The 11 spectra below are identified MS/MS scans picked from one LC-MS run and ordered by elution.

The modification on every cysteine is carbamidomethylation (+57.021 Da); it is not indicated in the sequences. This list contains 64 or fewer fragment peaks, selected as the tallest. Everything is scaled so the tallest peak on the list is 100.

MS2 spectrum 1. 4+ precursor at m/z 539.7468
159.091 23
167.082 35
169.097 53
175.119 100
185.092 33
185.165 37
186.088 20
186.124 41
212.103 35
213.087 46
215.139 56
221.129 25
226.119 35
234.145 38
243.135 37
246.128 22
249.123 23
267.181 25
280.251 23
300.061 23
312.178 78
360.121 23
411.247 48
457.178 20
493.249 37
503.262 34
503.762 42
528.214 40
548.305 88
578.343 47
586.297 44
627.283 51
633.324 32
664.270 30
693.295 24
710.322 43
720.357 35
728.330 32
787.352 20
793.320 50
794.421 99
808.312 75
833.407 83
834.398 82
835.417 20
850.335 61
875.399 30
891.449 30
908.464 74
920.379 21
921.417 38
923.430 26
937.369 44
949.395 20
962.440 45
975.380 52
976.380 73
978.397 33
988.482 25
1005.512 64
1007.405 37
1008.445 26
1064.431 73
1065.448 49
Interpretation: SGGGRYDDEVDPNSEQFRK (prob. 90%)
Matched peaks:
m/z 503.262: y8^2+
m/z 503.762: y8^2+ M+1
m/z 578.343: y4
m/z 693.295: b7
m/z 794.421: y6
m/z 908.464: y7
m/z 937.369: b9
m/z 988.482: y8-NH3
m/z 1005.512: y8

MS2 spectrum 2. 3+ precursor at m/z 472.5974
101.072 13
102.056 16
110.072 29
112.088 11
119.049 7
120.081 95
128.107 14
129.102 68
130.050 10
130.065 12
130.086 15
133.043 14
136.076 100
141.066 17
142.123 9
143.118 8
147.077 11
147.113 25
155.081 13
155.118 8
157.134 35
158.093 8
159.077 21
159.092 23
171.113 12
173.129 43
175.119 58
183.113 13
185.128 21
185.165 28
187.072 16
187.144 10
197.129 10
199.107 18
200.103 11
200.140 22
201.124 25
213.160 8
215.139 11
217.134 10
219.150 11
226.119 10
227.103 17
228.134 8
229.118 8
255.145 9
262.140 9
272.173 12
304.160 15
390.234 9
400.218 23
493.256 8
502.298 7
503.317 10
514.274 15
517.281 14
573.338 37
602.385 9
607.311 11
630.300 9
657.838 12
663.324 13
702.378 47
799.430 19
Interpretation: LALGEDSQVIKDK (prob. 90%)
Matched peaks:
m/z 101.072: Q immonium
m/z 102.056: E immonium
m/z 129.102: y1-H2O
m/z 130.086: y1-NH3
m/z 147.113: y1
m/z 157.134: a2
m/z 185.128: b2
m/z 262.140: y2
m/z 390.234: y3
m/z 503.317: y4
m/z 602.385: y5

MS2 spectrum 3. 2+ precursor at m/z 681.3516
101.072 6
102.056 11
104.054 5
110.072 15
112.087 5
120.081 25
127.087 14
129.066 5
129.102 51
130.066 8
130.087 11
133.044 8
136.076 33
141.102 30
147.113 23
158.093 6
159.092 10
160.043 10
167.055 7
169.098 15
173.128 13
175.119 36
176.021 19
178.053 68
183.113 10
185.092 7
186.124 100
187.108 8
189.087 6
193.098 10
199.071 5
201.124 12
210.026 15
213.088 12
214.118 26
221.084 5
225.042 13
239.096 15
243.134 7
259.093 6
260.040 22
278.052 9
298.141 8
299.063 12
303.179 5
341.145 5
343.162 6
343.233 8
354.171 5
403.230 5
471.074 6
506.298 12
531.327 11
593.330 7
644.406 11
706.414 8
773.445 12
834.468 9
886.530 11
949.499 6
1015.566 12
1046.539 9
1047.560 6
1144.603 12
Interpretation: VTDPDGALSPYVK (prob. 99%)
Matched peaks:
m/z 129.102: y1-H2O
m/z 130.087: y1-NH3
m/z 136.076: Y immonium
m/z 147.113: y1
m/z 173.128: a2
m/z 183.113: b2-H2O
m/z 201.124: b2
m/z 298.141: b3-H2O
m/z 506.298: y4
m/z 593.330: y5
m/z 706.414: y6
m/z 834.468: y8
m/z 949.499: y9

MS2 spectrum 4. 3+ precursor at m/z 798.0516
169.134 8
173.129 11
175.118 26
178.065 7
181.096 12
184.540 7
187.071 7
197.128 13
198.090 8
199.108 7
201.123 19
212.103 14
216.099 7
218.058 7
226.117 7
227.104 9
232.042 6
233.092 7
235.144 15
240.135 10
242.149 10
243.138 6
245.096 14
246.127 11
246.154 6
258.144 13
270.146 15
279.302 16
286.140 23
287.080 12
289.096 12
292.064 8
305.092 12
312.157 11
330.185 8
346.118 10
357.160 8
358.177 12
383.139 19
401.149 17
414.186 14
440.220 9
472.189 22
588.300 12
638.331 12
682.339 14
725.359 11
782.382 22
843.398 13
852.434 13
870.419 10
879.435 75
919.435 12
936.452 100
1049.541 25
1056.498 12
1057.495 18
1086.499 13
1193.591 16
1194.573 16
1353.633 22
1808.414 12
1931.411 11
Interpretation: GICQGIVDPVCGSIGPGSAQTYR (prob. 90%)
Matched peaks:
m/z 175.118: y1
m/z 212.103: int GPG
m/z 216.099: int GSA
m/z 240.135: int GSI-H2O
m/z 258.144: int GSI
m/z 287.080: int CGS-H2O
m/z 305.092: int CGS
m/z 312.157: int VDP
m/z 346.118: int CQG
m/z 357.160: int PVC
m/z 440.220: y8^2+
m/z 472.189: int DPVC
m/z 588.300: y12-H2O^2+
m/z 638.331: y5
m/z 725.359: y6
m/z 782.382: y7
m/z 843.398: b8
m/z 879.435: y8
m/z 919.435: y9-NH3
m/z 936.452: y9
m/z 1049.541: y10
m/z 1193.591: y12
m/z 1353.633: y13

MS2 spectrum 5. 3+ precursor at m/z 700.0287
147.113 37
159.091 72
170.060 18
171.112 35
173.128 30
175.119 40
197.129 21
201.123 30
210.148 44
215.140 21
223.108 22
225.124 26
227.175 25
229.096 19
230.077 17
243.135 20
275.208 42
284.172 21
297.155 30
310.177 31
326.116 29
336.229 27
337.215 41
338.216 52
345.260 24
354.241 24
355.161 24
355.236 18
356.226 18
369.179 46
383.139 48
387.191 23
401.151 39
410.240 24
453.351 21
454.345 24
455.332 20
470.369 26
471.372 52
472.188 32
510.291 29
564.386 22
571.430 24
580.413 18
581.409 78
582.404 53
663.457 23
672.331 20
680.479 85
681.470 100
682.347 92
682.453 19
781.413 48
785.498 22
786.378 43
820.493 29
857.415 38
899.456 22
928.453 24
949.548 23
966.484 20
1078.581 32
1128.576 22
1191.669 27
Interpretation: LGGNLSDSYLEEGFLLDKK (prob. 90%)
Matched peaks:
m/z 147.113: y1
m/z 171.112: b2
m/z 275.208: y2
m/z 820.493: y7
m/z 949.548: y8
m/z 1078.581: y9
m/z 1191.669: y10

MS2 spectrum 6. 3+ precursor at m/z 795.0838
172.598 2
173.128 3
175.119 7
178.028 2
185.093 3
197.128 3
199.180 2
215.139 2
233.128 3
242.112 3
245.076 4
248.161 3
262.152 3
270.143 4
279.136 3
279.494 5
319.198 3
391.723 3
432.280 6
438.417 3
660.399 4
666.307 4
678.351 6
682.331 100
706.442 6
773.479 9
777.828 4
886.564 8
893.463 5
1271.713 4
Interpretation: QLHDAISGAGTDETTIIEVLATK (prob. 90%)
Matched peaks:
m/z 248.161: y2
m/z 319.198: y3
m/z 432.280: y4
m/z 660.399: y6
m/z 678.351: b6
m/z 773.479: y7
m/z 886.564: y8
m/z 893.463: b9

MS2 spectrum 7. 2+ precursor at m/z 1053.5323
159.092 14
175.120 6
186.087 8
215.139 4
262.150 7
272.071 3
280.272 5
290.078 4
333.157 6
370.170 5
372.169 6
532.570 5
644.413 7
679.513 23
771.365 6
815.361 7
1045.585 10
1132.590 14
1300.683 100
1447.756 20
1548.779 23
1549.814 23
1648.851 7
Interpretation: GQWSVTFPASGGSAEVSGLLR (prob. 90%)
Matched peaks:
m/z 159.092: W immonium
m/z 175.120: y1
m/z 186.087: b2
m/z 370.170: int PASGG
m/z 372.169: b3
m/z 644.413: y6
m/z 1132.590: y12
m/z 1300.683: y14
m/z 1447.756: y15
m/z 1548.779: y16

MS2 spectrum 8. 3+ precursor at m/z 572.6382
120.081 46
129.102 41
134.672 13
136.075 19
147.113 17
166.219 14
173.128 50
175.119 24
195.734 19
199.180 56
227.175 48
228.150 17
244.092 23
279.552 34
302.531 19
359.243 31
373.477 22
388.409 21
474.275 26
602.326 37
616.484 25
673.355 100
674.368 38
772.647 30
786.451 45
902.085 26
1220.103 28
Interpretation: LLETVDQMLAQDIAR (prob. 99%)
Matched peaks:
m/z 175.119: y1
m/z 199.180: a2
m/z 227.175: b2
m/z 244.092: int DQ
m/z 359.243: y3
m/z 474.275: y4
m/z 602.326: y5
m/z 673.355: y6
m/z 786.451: y7

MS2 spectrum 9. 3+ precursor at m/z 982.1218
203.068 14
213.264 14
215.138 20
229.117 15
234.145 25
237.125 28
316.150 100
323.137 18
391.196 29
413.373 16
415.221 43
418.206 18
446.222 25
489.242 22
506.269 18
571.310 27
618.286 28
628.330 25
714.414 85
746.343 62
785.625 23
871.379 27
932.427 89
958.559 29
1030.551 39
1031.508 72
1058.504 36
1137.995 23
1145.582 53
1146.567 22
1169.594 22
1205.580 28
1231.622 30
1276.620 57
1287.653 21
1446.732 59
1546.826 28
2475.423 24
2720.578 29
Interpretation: KQEEVTDDIFYSEESLVWQEAENR (prob. 90%)
Matched peaks:
m/z 316.150: int VTD
m/z 418.206: y3
m/z 489.242: y4
m/z 618.286: y5
m/z 746.343: y6
m/z 932.427: y7
m/z 1031.508: y8
m/z 1058.504: b9
m/z 1205.580: b10
m/z 1231.622: y10

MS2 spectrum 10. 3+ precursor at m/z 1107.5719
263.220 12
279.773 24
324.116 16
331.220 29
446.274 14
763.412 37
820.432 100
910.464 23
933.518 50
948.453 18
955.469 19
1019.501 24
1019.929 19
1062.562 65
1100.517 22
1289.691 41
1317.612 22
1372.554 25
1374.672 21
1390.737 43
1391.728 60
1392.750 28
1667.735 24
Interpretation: IPPYYYIHVLDQNTNVTNIEIGPQTYVR (prob. 90%)
Matched peaks:
m/z 763.412: y6
m/z 820.432: y7
m/z 933.518: y8
m/z 1062.562: y9
m/z 1289.691: y11
m/z 1390.737: y12

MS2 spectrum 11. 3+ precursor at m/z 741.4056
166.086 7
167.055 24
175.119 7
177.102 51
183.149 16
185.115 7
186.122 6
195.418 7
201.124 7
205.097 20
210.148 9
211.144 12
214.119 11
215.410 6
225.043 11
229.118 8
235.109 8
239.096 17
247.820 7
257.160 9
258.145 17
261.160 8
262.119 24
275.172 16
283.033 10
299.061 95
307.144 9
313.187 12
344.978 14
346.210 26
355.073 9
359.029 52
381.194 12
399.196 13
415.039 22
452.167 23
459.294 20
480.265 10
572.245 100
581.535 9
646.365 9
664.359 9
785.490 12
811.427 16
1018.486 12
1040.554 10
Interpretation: GFGFVSFRDPEVVNVILAQK (prob. 90%)
Matched peaks:
m/z 177.102: a2
m/z 205.097: b2
m/z 257.160: y2-H2O
m/z 258.145: y2-NH3
m/z 262.119: b3
m/z 275.172: y2
m/z 313.187: int VVN
m/z 346.210: y3
m/z 459.294: y4
m/z 785.490: y7

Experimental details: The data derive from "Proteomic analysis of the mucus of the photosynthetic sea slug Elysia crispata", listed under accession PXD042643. Derived from Elysia crispata. The sample: material: mucus; time: adult. Proteins were cut into peptides with trypsin. Peptides were fragmented with HCD and the spectra were recorded on Q Exactive.